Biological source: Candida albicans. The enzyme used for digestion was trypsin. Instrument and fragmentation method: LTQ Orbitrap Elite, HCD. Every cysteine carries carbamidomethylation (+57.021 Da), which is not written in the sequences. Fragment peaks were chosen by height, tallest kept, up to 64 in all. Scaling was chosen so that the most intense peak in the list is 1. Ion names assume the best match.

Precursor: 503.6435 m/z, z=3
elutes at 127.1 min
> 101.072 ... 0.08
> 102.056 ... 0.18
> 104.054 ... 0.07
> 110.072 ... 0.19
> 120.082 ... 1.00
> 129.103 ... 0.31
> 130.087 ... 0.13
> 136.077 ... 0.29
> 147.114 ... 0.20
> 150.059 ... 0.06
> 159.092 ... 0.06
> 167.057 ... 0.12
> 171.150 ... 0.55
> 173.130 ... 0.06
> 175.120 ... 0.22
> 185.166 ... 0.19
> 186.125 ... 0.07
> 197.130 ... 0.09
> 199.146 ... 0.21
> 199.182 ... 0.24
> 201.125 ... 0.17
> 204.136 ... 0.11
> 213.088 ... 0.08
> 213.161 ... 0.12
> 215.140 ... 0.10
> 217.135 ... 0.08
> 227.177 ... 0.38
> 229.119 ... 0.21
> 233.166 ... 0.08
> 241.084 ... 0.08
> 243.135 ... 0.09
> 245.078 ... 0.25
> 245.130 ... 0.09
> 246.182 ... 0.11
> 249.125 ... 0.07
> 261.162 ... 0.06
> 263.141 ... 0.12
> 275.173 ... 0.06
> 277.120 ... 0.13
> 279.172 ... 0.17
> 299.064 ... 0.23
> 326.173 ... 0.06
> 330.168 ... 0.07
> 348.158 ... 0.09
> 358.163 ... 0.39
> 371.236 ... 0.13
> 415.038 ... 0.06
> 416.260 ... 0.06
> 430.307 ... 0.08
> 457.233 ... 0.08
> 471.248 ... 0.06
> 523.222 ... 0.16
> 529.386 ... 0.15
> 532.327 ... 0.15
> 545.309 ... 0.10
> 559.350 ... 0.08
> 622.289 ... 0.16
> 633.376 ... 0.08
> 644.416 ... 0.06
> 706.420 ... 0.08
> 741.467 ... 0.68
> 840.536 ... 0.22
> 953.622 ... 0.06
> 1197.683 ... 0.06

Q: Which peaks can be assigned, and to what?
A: 175.120 [y1 +R], 529.386 [y4 +LLK], 644.416 [y5 +D], 741.467 [y6 +P], 371.236 [y6^2+], 840.536 [y7 +V], 953.622 [y8 +I], 1197.683 [y10 +DE], 199.146 [b2 +VV], 171.150 [a2], 326.173 [internal PDL], 358.163 [internal IDE], 457.233 [internal VIDE], 471.248 [internal IDEI], 102.056 [imm(E)]

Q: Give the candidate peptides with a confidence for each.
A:
#1 VVIDEIVPDLLKR | 0.99